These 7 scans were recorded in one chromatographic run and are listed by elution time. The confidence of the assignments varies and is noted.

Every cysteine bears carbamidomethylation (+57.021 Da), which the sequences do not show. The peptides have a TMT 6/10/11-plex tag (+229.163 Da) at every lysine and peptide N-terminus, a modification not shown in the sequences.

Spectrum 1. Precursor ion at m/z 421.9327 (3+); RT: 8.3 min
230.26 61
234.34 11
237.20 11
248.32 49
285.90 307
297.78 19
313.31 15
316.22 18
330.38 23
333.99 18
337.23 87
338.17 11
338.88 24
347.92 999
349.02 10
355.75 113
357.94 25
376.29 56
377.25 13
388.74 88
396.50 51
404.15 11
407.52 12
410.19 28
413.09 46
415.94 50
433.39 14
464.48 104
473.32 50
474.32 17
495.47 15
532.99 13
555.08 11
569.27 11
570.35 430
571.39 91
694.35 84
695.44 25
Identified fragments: 376.29 -> y1; 694.35 -> y4; 347.92 -> y4^2; 570.35 -> b3; 285.90 -> b3^2; 377.25 -> y1 isotope; 571.39 -> b3 isotope; 695.44 -> y4 isotope
Proposed peptide: NLIFNGK (outside chance, 35%)

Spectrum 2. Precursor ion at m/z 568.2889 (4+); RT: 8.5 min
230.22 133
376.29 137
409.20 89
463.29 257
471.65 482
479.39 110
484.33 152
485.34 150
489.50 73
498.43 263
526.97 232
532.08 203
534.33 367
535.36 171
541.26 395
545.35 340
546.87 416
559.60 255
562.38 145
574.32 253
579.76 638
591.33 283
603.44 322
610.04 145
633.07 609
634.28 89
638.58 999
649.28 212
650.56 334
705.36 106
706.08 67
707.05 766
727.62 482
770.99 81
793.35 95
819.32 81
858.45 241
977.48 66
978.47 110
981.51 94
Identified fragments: 376.29 -> y1; 463.29 -> y2; 534.33 -> y3; 819.32 -> y6; 649.28 -> y10^2; 727.62 -> y12^2; 541.26 -> b3-H2O; 535.36 -> y3 isotope
Proposed peptide: ETVEEGVEHDPGMPASK (favoured, 70%)

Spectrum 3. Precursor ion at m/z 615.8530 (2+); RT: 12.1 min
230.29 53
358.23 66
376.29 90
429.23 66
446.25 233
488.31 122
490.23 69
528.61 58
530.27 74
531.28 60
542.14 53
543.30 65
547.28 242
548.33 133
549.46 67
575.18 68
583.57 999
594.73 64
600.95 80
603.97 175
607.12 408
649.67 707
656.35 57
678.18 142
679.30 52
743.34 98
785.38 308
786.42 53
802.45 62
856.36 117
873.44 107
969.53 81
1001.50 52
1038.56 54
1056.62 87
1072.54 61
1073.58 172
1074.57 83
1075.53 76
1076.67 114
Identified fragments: 446.25 -> y4; 575.18 -> y5; 802.45 -> y7; 543.30 -> b3; 656.35 -> b4; 785.38 -> b5; 856.36 -> b6; 969.53 -> b7; 1056.62 -> b8; 358.23 -> y3-NH3; 1038.56 -> b8-H2O; 607.12 -> precursor-H2O^2; 786.42 -> b5 isotope
Proposed peptide: AQNLEAISR (probable, 85%); QALNEISAR (outside chance, 10%)
The evidence is split between these peptides.
Molecular formula: C49[13C]4H92N15[15N]O17 | Bonds covered: 7 of 8 | Taxon: Homo sapiens

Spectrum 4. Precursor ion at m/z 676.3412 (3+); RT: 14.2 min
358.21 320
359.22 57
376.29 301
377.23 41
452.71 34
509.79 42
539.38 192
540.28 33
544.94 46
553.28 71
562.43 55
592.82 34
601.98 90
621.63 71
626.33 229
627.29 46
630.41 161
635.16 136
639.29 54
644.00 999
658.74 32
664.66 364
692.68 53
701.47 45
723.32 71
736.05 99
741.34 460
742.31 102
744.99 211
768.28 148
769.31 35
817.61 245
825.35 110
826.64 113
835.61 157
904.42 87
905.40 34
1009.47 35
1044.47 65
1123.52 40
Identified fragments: 376.29 -> y1; 539.38 -> y2; 626.33 -> y3; 741.34 -> y4; 904.42 -> y5; 509.79 -> y6^2; 601.98 -> y8^2; 630.41 -> y9^2; 835.61 -> y13^2; 358.21 -> b1; 639.29 -> b4; 768.28 -> b5; 825.35 -> b6; 1009.47 -> b8; 1123.52 -> b9; 562.43 -> b9^2; 644.00 -> b10^2; 701.47 -> b11^2; 744.99 -> b12^2; 723.32 -> y4-H2O; 592.82 -> y8-H2O^2; 736.05 -> b12-H2O^2; 817.61 -> b13-H2O^2; 826.64 -> b13^2 or y13-H2O^2; 377.23 -> y1 isotope; 540.28 -> y2 isotope; 627.29 -> y3 isotope; 742.31 -> y4 isotope; 769.31 -> b5 isotope
Proposed peptide: QPPSEGPSNYDSYK (secure, 99%)
Molecular formula: C84[13C]8H137N19[15N]2O30 | Bonds covered: 10 of 13 | Taxon: Homo sapiens

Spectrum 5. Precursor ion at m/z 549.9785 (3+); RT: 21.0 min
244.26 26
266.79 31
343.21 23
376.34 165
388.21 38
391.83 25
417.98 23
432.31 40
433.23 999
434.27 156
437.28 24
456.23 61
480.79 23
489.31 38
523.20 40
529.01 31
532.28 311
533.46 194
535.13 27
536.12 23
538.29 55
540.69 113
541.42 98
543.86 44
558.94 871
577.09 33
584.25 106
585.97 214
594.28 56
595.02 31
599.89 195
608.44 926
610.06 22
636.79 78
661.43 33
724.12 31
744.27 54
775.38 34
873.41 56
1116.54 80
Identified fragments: 376.34 -> y1; 433.23 -> y2; 532.28 -> y3; 266.79 -> y3^2; 661.43 -> y4; 775.38 -> y5; 388.21 -> y5^2; 343.21 -> b1; 456.23 -> b2; 584.25 -> b3; 744.27 -> b4; 873.41 -> b5; 437.28 -> b5^2; 1116.54 -> b7; 558.94 -> b7^2; 608.44 -> b8^2; 636.79 -> b9^2; 434.27 -> y2 isotope
Proposed peptide: LIQCENEVGK (secure, 99%)
Molecular formula: C65[13C]8H124N16[15N]2O22S | Bonds covered: 9 of 9 | Taxon: Homo sapiens

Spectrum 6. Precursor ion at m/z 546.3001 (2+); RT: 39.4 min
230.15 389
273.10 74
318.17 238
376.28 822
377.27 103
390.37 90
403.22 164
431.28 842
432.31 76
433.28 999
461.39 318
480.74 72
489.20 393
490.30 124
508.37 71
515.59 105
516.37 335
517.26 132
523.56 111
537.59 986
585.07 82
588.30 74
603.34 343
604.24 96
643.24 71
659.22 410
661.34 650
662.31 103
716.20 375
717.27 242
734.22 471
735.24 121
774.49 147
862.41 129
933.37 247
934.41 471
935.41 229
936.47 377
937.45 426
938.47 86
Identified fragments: nothing assigned
Proposed peptide: no confident match

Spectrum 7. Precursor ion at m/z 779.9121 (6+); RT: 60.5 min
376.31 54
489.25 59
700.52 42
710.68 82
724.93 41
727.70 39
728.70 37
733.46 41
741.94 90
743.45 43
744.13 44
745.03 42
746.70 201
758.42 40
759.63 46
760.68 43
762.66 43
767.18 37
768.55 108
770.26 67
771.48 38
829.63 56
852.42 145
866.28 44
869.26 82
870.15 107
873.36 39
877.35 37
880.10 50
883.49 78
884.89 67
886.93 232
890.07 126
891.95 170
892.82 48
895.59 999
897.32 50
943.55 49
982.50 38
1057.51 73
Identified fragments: nothing assigned
Proposed peptide: no reliable match

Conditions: The sample comes from Homo sapiens. Sample conditions: material: cells (streptavidin-enriched proximity-labeled proteins); genotype: doxycycline-inducible AT1R-APEX overexpression; extract: biotin-streptavidin enrichment; method: TMT multiplexed labeling, Orbitrap. The proteins had been digested by trypsin. The method of fragmentation was CID. Low-resolution MS/MS; allow 0.5 m/z on fragment masses.